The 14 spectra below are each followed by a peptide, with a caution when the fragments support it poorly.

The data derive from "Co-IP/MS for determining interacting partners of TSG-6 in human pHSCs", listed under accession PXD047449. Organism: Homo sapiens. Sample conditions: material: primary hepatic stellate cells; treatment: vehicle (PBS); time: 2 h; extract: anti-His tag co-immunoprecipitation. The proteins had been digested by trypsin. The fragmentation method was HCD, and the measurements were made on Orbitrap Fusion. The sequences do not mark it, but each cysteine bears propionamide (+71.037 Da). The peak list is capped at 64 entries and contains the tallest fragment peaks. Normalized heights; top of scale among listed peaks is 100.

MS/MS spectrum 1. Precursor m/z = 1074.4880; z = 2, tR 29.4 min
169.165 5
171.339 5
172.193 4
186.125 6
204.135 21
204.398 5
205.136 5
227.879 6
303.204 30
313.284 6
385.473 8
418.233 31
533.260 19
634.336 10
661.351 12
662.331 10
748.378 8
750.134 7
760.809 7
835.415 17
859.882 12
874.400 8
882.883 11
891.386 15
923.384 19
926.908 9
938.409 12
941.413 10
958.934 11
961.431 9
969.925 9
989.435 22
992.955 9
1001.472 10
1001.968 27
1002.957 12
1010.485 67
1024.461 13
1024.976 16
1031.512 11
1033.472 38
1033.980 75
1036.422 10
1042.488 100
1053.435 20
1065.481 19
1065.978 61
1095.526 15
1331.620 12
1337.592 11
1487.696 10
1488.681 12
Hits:
* QFRTEM(+15.99)EDLM(+15.99)SSKDDVGK | confident, 99%
Fragment ions:
204.135	y(2)
303.204	y(3)
418.233	y(4)
533.260	y(5)
661.351	y(6)
748.378	y(7)
835.415	y(8)
1095.526	y(10)
662.331	b(5)
938.409	b(7)
1053.435	b(8)
923.384	b(15)^2
186.125	y(2)-H2O
989.435	b(8)-CH4SO
1036.422	b(8)-NH3
634.336	a(5)
1042.488	prec-CH4SO^2
1065.481	prec-H2O^2
1065.978	prec-NH3^2
205.136	y(2)+i

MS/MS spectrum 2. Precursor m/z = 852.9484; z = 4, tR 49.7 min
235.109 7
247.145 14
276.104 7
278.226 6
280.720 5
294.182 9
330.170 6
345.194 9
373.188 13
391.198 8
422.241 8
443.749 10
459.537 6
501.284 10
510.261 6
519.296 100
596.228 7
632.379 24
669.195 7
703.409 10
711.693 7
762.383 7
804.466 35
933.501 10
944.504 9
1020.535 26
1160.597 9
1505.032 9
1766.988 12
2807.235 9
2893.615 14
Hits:
* FVSELWKDVDRIIGLDQVAGM(+15.99)SETALPGAFK | probable, 90%
Fragment ions:
294.182	y(2)
422.241	y(4)
519.296	y(5)
632.379	y(6)
703.409	y(7)
804.466	y(8)
933.501	y(9)
1020.535	y(10)
247.145	b(2)
762.383	b(6)
1160.597	y(12)-CH4SO
276.104	AGM(+15.99) internal
330.170	SEL internal
373.188	PGAF internal

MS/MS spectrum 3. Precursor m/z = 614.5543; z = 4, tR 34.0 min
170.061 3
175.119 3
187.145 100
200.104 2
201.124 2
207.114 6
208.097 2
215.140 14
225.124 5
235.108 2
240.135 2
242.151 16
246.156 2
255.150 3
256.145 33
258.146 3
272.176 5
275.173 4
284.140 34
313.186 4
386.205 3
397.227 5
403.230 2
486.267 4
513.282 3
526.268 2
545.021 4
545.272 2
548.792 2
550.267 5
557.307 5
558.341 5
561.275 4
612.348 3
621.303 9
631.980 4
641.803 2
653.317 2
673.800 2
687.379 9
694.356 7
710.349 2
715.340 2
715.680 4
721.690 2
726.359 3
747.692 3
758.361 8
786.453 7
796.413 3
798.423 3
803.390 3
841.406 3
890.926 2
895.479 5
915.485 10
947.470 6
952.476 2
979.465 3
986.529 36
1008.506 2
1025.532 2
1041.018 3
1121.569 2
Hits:
* TIPWLENRVPENTM(+15.99)HAM(+15.99)QQK | probable, 90%
Fragment ions:
275.173	y(2)
403.230	y(3)
550.267	y(4)
621.303	y(5)
758.361	y(6)
673.800	y(11)^2
979.465	y(16)^2
653.317	y(16)^3
715.340	y(17)^3
747.692	y(18)^3
215.140	b(2)
258.146	y(2)-NH3
386.205	y(3)-NH3
486.267	y(4)-CH4SO
557.307	y(5)-CH4SO
841.406	y(7)-CH4SO
947.470	y(16)-CH4SO^2
187.145	a(2)
397.227	IPW internal
513.282	LENR internal
526.268	PWLE internal
796.413	PWLENR internal
715.680	y(17)^3+i

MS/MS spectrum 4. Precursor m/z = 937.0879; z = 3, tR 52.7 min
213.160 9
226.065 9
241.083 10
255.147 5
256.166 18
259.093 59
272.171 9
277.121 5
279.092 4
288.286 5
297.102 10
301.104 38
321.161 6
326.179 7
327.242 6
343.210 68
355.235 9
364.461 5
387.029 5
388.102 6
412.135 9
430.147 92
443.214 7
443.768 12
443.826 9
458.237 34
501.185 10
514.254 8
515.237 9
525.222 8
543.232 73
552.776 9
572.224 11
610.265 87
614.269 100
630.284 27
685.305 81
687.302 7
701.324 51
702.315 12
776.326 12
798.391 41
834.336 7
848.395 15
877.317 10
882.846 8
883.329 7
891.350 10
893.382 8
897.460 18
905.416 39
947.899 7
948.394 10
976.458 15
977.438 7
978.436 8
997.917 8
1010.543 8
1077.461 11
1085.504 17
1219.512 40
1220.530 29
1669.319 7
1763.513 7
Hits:
* (+42.01)-DDDIAALVVDNGSGM(+15.99)CKAGFAGDDAPR | probable, 90%
Fragment ions:
272.171	y(2)
343.210	y(3)
458.237	y(4)
630.284	y(6)
701.324	y(7)
848.395	y(8)
905.416	y(9)
976.458	y(10)
552.776	y(11)^2
388.102	b(3)
501.185	b(4)
572.224	b(5)
255.147	y(2)-NH3
326.179	y(3)-NH3
256.166	IAA internal
355.235	AALV internal

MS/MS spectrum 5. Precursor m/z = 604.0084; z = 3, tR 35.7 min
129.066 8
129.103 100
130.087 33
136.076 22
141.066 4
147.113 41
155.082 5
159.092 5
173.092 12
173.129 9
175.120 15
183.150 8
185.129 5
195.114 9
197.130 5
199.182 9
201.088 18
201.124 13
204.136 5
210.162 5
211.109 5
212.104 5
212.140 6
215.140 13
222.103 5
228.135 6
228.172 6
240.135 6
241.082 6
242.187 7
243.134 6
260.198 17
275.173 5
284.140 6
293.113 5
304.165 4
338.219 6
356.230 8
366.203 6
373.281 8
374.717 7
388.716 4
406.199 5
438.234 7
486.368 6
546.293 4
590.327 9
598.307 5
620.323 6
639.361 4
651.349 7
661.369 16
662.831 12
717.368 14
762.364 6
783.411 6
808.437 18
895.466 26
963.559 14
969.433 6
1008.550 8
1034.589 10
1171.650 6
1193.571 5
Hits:
* KVQPWHAGQYEILLK | confident, 99%
Fragment ions:
147.113	y(1)
260.198	y(2)
373.281	y(3)
486.368	y(4)
963.559	y(8)
1034.589	y(9)
1171.650	y(10)
228.172	b(2)
356.230	b(3)
639.361	b(5)
388.716	b(6)^2
598.307	b(10)^2
662.831	b(11)^2
129.103	y(1)-H2O
130.087	y(1)-NH3
242.187	y(2)-H2O
783.411	y(13)-NH3^2
210.162	b(2)-H2O
338.219	b(3)-H2O
406.199	YEI internal
136.076	immonium Y
159.092	immonium W

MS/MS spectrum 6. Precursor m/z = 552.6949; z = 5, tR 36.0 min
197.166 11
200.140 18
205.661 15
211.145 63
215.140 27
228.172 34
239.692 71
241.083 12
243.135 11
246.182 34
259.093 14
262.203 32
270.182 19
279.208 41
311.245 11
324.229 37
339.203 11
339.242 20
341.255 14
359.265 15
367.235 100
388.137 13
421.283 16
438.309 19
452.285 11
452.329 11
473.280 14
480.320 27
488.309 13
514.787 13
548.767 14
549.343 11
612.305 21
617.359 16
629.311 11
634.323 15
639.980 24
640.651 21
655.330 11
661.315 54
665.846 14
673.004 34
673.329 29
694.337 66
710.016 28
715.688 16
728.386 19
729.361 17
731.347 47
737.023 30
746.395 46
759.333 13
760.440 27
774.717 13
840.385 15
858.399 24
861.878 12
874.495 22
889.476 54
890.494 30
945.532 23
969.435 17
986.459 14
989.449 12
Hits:
* VKPLLQVSRQEEEMM(+15.99)AKEEELVK | possible, 50%
* VKPLLQVSRQEEEM(+15.99)MAKEEELVK | possible, 45%
Too few site-determining ions to place the modification firmly.
Fragment ions (top candidate):
246.182	y(2)
359.265	y(3)
488.309	y(4)
746.395	y(6)
874.495	y(7)
945.532	y(8)
612.305	y(10)^2
661.315	y(16)^3
694.337	y(17)^3
737.023	y(18)^3
774.717	y(19)^3
228.172	b(2)
438.309	b(4)
341.255	y(3)-H2O
728.386	y(6)-H2O
211.145	b(2)-NH3
421.283	b(4)-NH3
324.229	PLL internal
339.242	KPL internal
388.137	EEE internal
452.285	PLLQ internal

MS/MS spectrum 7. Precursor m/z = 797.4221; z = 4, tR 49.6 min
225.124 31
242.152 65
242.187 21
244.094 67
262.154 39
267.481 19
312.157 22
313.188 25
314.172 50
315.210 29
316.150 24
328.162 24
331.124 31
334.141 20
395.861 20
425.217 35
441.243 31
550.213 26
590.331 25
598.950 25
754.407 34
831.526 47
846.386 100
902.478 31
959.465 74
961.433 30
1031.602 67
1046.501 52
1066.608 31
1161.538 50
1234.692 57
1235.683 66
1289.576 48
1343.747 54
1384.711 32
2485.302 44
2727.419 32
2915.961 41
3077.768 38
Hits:
* KLEGDSTDLSDQIAELQAQIAELKMQLAK | probable, 90%
Fragment ions:
590.331	y(5)
831.526	y(7)
1031.602	y(9)
1343.747	y(12)
242.187	b(2)
846.386	b(8)
959.465	b(9)
1046.501	b(10)
1161.538	b(11)
1289.576	b(12)
313.188	QIA internal
314.172	IAE internal
316.150	DLS internal
328.162	QAQ internal
331.124	SDQ internal
441.243	LQAQ internal

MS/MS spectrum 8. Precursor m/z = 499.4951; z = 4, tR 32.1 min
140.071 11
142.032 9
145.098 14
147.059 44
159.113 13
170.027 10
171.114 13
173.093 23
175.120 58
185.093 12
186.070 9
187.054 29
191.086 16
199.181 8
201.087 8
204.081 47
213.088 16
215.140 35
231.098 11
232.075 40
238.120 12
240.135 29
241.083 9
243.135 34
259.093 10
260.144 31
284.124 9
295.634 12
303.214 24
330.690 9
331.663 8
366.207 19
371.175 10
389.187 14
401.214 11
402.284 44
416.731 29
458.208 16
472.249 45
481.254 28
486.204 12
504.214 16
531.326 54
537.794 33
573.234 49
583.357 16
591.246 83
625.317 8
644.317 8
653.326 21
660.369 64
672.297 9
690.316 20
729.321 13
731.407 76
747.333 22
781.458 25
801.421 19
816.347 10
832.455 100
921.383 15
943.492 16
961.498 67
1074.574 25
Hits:
* KMEDSVGCLETAEEVKR | confident, 99%
Fragment ions:
175.120	y(1)
303.214	y(2)
402.284	y(3)
531.326	y(4)
660.369	y(5)
330.690	y(5)^2
731.407	y(6)
366.207	y(6)^2
832.455	y(7)
416.731	y(7)^2
961.498	y(8)
481.254	y(8)^2
1074.574	y(9)
537.794	y(9)^2
653.326	y(11)^2
260.144	b(2)
389.187	b(3)
504.214	b(4)
591.246	b(5)
690.316	b(6)
747.333	b(7)
921.383	b(8)
943.492	y(8)-H2O
472.249	y(8)-H2O^2
644.317	y(11)-H2O^2
371.175	b(3)-H2O
486.204	b(4)-H2O
573.234	b(5)-H2O
729.321	b(7)-H2O
145.098	TA-CO internal
173.093	TA internal
201.087	AE internal
204.081	GC-CO internal
213.088	ET-H2O internal
215.140	LE-CO internal
231.098	ET internal
232.075	GC internal
241.083	EE-H2O internal
243.135	LE internal
259.093	EE internal

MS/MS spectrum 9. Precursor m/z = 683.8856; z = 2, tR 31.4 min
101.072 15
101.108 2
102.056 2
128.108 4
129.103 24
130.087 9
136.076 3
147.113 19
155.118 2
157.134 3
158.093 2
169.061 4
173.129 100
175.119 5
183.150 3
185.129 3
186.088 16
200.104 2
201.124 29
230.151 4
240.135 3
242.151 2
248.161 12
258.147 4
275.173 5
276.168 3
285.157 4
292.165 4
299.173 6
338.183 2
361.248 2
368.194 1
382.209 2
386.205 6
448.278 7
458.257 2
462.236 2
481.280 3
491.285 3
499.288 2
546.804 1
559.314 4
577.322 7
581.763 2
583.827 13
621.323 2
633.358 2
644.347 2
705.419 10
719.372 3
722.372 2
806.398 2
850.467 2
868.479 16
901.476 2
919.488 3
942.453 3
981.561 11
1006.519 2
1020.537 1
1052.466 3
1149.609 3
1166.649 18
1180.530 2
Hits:
* TVGQLYKESLTK | confident, 99%
Fragment ions:
147.113	y(1)
248.161	y(2)
361.248	y(3)
448.278	y(4)
577.322	y(5)
705.419	y(6)
868.479	y(7)
981.561	y(8)
491.285	y(8)^2
1166.649	y(10)
583.827	y(10)^2
633.358	y(11)^2
201.124	b(2)
258.147	b(3)
386.205	b(4)
499.288	b(5)
919.488	b(8)
1006.519	b(9)
129.103	y(1)-H2O
130.087	y(1)-NH3
559.314	y(5)-H2O
850.467	y(7)-H2O
546.804	y(9)-NH3^2
1149.609	y(10)-NH3
240.135	b(3)-H2O
368.194	b(4)-H2O
481.280	b(5)-H2O
644.347	b(6)-H2O
901.476	b(8)-H2O
173.129	a(2)
230.151	a(3)
158.093	GQ-CO internal
186.088	GQ internal
242.151	QL internal
285.157	VGQ internal
292.165	YK internal
299.173	GQL internal
462.236	GQLY internal
101.072	immonium Q
101.108	immonium K
102.056	immonium E
136.076	immonium Y

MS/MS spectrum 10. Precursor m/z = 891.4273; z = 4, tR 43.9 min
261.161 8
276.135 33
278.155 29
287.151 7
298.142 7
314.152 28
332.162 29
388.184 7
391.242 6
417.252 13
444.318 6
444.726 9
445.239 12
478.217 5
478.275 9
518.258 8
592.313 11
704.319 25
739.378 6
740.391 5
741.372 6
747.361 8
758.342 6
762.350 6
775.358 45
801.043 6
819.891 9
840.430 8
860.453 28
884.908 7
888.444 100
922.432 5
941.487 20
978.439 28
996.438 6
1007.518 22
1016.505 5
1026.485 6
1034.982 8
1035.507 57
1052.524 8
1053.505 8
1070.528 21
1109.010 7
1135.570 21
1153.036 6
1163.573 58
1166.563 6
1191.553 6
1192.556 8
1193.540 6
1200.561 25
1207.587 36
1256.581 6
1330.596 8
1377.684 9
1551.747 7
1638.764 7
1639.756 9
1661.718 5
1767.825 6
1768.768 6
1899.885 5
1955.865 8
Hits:
* FRCPEALFQPSFLGMESCGIHETTFNSIMK | confident, 99%
Fragment ions:
278.155	y(2)
391.242	y(3)
478.275	y(4)
592.313	y(5)
739.378	y(6)
840.430	y(7)
941.487	y(8)
1070.528	y(9)
1207.587	y(10)
1377.684	y(12)
1551.747	y(13)
1638.764	y(14)
819.891	y(14)^2
1767.825	y(15)
1955.865	y(17)
978.439	y(17)^2
1034.982	y(18)^2
1200.561	y(21)^2
478.217	b(3)
704.319	b(5)
775.358	b(6)
388.184	b(6)^2
888.444	b(7)
444.726	b(7)^2
1035.507	b(8)
518.258	b(8)^2
1163.573	b(9)
1052.524	y(9)-H2O
1053.505	y(9)-NH3
1026.485	y(18)-NH3^2
1191.553	y(21)-H2O^2
287.151	b(2)-NH3
758.342	b(6)-NH3
747.361	a(6)
860.453	a(7)
1007.518	a(8)
1135.570	a(9)
261.161	LF internal
276.135	FQ internal
298.142	PEA internal
314.152	PSF-H2O internal
332.162	PSF internal
1639.756	y(14)+i

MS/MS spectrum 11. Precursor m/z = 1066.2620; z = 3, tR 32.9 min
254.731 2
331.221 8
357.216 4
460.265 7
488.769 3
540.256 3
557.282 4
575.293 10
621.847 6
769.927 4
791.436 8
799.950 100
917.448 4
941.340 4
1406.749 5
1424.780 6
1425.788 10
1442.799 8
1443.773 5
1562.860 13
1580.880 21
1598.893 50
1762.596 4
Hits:
* (-17.03)-QLIPIFTDVALKFEHQLIKLSDVFGSVR | unlikely, 35%
* RMFQAKRPASTAGLPTTLGPAMVTPGVATIR | unlikely, 5%
* other | possible, 60%
Another sequence also explains some of the peaks.
Fragment ions (top candidate):
1598.893	b(14)
799.950	b(14)^2
1580.880	b(14)-H2O
791.436	b(14)-NH3^2

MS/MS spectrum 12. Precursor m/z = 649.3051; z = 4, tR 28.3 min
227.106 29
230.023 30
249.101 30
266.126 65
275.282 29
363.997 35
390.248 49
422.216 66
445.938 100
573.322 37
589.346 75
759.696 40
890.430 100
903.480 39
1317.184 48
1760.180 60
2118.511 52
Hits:
* HQGVMVGMGQKDCYVGDEAQSKR | possible, 60%
* other | possible, 40%
Fragment ions:
390.248	y(3)
589.346	y(5)
890.430	y(8)
266.126	b(2)
422.216	b(4)
249.101	b(2)-NH3

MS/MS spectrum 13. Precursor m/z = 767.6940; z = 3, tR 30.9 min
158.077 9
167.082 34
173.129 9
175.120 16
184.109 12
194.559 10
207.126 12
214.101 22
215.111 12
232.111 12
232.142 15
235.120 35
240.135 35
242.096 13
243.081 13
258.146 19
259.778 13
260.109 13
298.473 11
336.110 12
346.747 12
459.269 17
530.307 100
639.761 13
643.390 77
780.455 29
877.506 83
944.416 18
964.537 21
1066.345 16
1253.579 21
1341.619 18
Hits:
* QMEKDETVSDCSPHIANIGR | probable, 90%
Fragment ions:
175.120	y(1)
232.142	y(2)
459.269	y(4)
530.307	y(5)
643.390	y(6)
780.455	y(7)
877.506	y(8)
964.537	y(9)
260.109	b(2)
242.096	b(2)-H2O
243.081	b(2)-NH3
944.416	b(8)-NH3
232.111	a(2)
207.126	PH-CO internal
235.120	PH internal
240.135	EK-H2O internal
258.146	EK internal

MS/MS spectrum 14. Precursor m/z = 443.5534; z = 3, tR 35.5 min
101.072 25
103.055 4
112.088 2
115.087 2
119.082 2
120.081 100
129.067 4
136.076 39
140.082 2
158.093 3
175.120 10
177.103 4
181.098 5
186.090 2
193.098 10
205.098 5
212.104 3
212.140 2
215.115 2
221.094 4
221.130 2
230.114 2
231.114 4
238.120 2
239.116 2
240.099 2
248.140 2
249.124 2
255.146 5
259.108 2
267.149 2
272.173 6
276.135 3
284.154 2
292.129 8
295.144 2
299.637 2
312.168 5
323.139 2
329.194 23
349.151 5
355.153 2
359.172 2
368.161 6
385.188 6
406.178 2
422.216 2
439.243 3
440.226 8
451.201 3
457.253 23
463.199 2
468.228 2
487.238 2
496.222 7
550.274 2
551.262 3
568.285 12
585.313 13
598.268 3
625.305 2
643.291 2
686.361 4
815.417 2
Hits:
* FGYQFTQQGPR | confident, 99%
Fragment ions:
175.120	y(1)
272.173	y(2)
329.194	y(3)
457.253	y(4)
585.313	y(5)
686.361	y(6)
205.098	b(2)
368.161	b(3)
496.222	b(4)
643.291	b(5)
158.093	y(1)-NH3
255.146	y(2)-NH3
312.168	y(3)-NH3
439.243	y(4)-H2O
440.226	y(4)-NH3
568.285	y(5)-NH3
815.417	y(7)-H2O
177.103	a(2)
468.228	a(4)
186.090	QG internal
193.098	GY-CO internal
212.104	TQ-H2O internal
221.094	GY internal
221.130	FT-CO internal
230.114	TQ internal
231.114	FT-H2O internal
248.140	QF-CO internal
249.124	FT internal
276.135	QF internal
292.129	YQ internal
349.151	GYQ internal
101.072	immonium Q
112.088	immonium R-NH3
120.081	immonium F
136.076	immonium Y